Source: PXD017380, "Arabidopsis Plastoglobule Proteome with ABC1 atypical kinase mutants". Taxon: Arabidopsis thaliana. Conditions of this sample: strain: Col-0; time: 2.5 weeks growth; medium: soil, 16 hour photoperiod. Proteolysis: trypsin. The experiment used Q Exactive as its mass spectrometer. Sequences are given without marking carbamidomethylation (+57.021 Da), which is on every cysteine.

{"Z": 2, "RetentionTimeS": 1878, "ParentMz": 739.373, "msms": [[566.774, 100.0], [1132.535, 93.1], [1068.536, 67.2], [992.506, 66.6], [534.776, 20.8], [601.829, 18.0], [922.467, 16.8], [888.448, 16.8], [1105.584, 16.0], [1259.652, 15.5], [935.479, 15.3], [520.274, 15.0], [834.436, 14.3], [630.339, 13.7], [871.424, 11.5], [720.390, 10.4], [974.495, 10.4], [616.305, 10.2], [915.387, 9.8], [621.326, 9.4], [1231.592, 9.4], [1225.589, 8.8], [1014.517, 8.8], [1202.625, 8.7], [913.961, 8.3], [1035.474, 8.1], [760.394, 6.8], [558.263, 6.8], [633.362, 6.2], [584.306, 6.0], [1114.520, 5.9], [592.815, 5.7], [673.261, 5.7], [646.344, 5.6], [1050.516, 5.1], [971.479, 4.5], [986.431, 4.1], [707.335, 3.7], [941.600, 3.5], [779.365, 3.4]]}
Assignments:
534.776	y10-CH4SO++
558.263	y10-NH3++
566.774	y10++
584.306	y11-CH4SO++
616.305	y11++
646.344	y6
673.261	int(PM(ox)QNGE)
760.394	y7
871.424	b8-H2O
888.448	y8
971.479	y9-CH4SO
1035.474	y9
1068.536	y10-CH4SO
1114.520	b10-NH3
1132.535	y10
1231.592	y11
Matches:
* FVVPM(ox)QNGELEAK | secure
Modifications: oxidation on M5
Theoretical neutral mass: 1476.7283 Da
Cleavages seen: 6 of 12
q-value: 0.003
Organism: Arabidopsis thaliana
Observed mass: 1476.731 Da
Stretches of unproven order: F1-V2, G8-K13
Probably co-isolated: FAGPLGTNSISTNAK (2+, m/z 739.39): y5 520.274, y6 633.362, y7 720.390, y8 834.436, y9 935.479, y10 992.506, y11 1105.584